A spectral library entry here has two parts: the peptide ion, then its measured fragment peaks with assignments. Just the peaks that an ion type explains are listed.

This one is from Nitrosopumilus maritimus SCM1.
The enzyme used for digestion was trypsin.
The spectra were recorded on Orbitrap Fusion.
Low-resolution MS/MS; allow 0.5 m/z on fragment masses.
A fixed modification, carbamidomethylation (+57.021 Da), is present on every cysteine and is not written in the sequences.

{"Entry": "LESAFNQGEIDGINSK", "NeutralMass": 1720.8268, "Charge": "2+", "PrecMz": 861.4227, "mz_values": [147.11, 215.20, 234.22, 243.13, 312.19, 330.21, 348.24, 373.23, 383.25, 401.21, 443.29, 461.34, 518.35, 519.38, 520.32, 530.28, 548.32, 615.37, 616.38, 633.41, 644.29, 645.36, 646.23, 662.37, 663.41, 746.47, 747.52, 773.33, 790.41, 852.47, 875.50, 876.46, 915.53, 932.51, 933.53, 1043.54, 1044.58, 1060.55, 1061.58, 1071.52, 1157.57, 1174.65, 1175.64, 1304.72, 1321.64, 1392.69, 1479.77, 1480.78], "intensity_values": [12, 33, 19, 58, 23, 37, 69, 11, 32, 19, 7, 11, 66, 15, 19, 10, 20, 8, 9, 45, 9, 15, 8, 13, 7, 36, 21, 7, 11, 16, 19, 12, 10, 100, 65, 36, 18, 31, 20, 8, 12, 74, 67, 8, 41, 10, 21, 23], "annotation": ["y1+", "a2+", "y2+", "b2+", "b3-H2O+", "b3+", "y3+", "a4+", "b4-H2O+", "b4+", "y4-H2O+", "y4+", "y5+", "y5+ isotope", "a5+", "b5-H2O+", "b5+", "y6-H2O+", "y6-NH3+", "y6+", "b6-H2O+", "b6-NH3+", "b6-NH3+ isotope", "b6+", "b6+ isotope", "y7+", "y7+ isotope", "b7-NH3+", "b7+", "precursor-H2O++", "y8+", "y8+ isotope", "y9-NH3+", "y9+", "y9+ isotope", "y10-NH3+", "y10-NH3+ isotope", "y10+", "y10+ isotope", "b10-H2O+", "y11-NH3+", "y11+", "y11+ isotope", "y12-NH3+", "y12+", "y13+", "y14+", "y14+ isotope"]}
Confidence: high, 99%

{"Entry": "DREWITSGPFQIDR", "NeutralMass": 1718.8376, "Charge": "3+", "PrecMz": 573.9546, "mz_values": [159.13, 175.13, 201.13, 244.22, 290.21, 373.24, 401.20, 403.31, 416.74, 514.29, 531.35, 532.32, 587.27, 588.30, 678.40, 679.42, 700.36, 701.41, 757.41, 773.50, 775.45, 776.45, 801.47, 832.45, 833.48, 888.51, 919.51, 920.50, 945.44, 946.47, 1020.55, 1021.56], "intensity_values": [44, 46, 31, 18, 18, 31, 50, 61, 26, 18, 57, 26, 100, 40, 60, 31, 74, 43, 17, 76, 96, 49, 42, 72, 45, 31, 78, 40, 71, 52, 35, 18], "annotation": ["imm(W)", "y1+", "b3++", "a2+", "y2+", "a3+", "b3+", "y3+", "y7++", "y4-NH3+", "y4+", "y4+ isotope", "b4+", "b4+ isotope", "y5+", "y5+ isotope", "b5+", "b5+ isotope", "y6-H2O+", "b13++", "y6+", "y6+ isotope", "b6+", "y7+", "y7+ isotope", "b7+", "y8+", "y8+ isotope", "b8+", "b8+ isotope", "y9+", "y9+ isotope"]}
Confidence: high, 99%

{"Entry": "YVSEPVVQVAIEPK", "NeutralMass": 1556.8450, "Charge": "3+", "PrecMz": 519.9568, "mz_values": [129.18, 136.13, 147.19, 226.17, 235.21, 244.24, 263.18, 355.23, 373.30, 387.81, 442.32, 479.28, 486.36, 540.38, 557.41, 558.34, 576.29, 647.40, 656.52, 675.39, 676.44, 774.46, 784.51, 785.51, 883.60, 884.57, 902.46, 1079.72], "intensity_values": [20, 61, 19, 12, 59, 100, 27, 34, 15, 9, 10, 26, 24, 20, 73, 34, 15, 7, 71, 39, 16, 8, 43, 16, 28, 18, 7, 10], "annotation": ["y1-H2O+", "imm(Y)", "y1+", "y2-H2O+", "a2+", "y2+", "b2+", "y3-H2O+", "y3+", "b7++", "y8++", "b4+", "y4+", "y10++ or y5-NH3+", "y5+", "y5+ isotope", "b5+", "a6+", "y6+", "b6+", "b6+ isotope", "b7+", "y7+", "y7+ isotope", "y8+", "y8+ isotope", "b8+", "y10+"]}
Confidence: high, 99%

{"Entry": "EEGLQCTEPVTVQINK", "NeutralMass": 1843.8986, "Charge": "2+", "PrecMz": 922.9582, "mz_values": [147.15, 231.17, 241.12, 244.11, 259.08, 261.15, 298.11, 316.18, 356.19, 374.27, 401.21, 411.25, 429.25, 484.26, 502.39, 503.24, 539.28, 557.33, 601.39, 689.25, 699.35, 699.88, 700.36, 702.48, 703.46, 801.36, 898.59, 899.57, 929.44, 947.43, 1009.68, 1027.62, 1028.69, 1128.71, 1129.76, 1271.66, 1288.77, 1289.73, 1399.78, 1416.76, 1417.80, 1586.97], "intensity_values": [5, 5, 6, 6, 13, 17, 10, 18, 5, 8, 9, 14, 12, 8, 28, 6, 16, 9, 6, 5, 5, 12, 11, 19, 5, 6, 100, 23, 5, 7, 5, 22, 8, 26, 13, 6, 45, 25, 9, 11, 7, 4], "annotation": ["y1+", "a2+", "b2-H2O+", "y2-NH3+", "b2+", "y2+", "b3-H2O+", "b3+", "y3-H2O+", "y3+", "a4+", "b4-H2O+", "b4+", "y4-H2O+", "y4+", "y4+ isotope", "b5-H2O+", "b5+", "y5+", "a6+", "b6-H2O+", "y12-H2O++", "b6-NH3+", "y6+", "y6+ isotope", "b7-NH3+", "y8+", "y8+ isotope", "b8-H2O+", "b8+", "y9-H2O+", "y9+", "y9+ isotope", "y10+", "y10+ isotope", "y11-NH3+", "y11+", "y11+ isotope", "y12-NH3+", "y12+", "y12+ isotope", "y14+"]}
Confidence: high, 99%